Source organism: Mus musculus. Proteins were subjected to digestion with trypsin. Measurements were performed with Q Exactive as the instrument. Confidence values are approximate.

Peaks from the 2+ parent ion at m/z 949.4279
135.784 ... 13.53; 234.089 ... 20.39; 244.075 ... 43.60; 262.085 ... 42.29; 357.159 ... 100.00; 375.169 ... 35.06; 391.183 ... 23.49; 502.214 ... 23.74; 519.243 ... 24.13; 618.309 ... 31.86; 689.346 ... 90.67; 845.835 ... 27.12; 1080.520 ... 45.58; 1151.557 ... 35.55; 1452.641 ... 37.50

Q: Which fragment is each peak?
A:
391.18: y3 +DEK
519.24: y4 +Q
618.31: y5 +V
689.35: y6 +A
1080.52: y9 +YEV
1151.56: y10 +A
1452.64: y13 +DDA
262.09: b2 +C[Carbamidomethyl]T
375.17: b3 +L
502.21: y4-NH3
244.08: b2-H2O
357.16: b3-H2O
234.09: a2

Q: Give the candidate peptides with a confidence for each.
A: C[Carbamidomethyl]TLADDAAYEVAVQDEK (prob. 99%)